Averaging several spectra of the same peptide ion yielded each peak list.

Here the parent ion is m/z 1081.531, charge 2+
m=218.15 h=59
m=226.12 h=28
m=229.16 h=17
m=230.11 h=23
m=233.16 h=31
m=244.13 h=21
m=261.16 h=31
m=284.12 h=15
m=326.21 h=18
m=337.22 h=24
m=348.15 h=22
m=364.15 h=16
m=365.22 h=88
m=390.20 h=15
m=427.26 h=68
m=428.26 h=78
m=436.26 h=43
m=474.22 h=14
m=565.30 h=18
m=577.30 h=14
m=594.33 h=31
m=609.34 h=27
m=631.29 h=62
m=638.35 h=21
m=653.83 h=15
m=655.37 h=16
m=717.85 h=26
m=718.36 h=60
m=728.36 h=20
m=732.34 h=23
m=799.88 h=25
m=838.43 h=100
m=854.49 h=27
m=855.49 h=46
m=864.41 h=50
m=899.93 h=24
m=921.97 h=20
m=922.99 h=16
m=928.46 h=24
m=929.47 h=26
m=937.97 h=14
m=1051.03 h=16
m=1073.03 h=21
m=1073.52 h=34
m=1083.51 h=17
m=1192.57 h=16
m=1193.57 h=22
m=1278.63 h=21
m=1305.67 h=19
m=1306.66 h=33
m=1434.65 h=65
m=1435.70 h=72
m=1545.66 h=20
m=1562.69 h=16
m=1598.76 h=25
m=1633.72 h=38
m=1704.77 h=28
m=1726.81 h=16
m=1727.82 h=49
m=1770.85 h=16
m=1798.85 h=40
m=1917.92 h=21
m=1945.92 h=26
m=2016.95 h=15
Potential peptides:
  FGPQIRNDTYLEYEAFAK, likely, 80%
  FGPQLRNDTYLEYEAFAK, long shot, 15%
Interpreted peaks, assuming the first: y2 218.15; int. EAF 348.15; int. YEA 364.15; y3 365.22; y4 436.26; y5 565.30; int. PQIRN 609.34; b12(2+) 717.85; y6 728.36; y12(2+) 732.34; y15-18(2+) 921.97; b8 928.46; b8 iso1 929.47; precursor-17(2+) 1073.03; precursor-17(2+) iso1 1073.52; b10 1192.57; b10 iso1 1193.57; b11 1305.67; b14 1726.81

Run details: The specimen is from Escherichia coli. Ion dissociation was performed by HCD.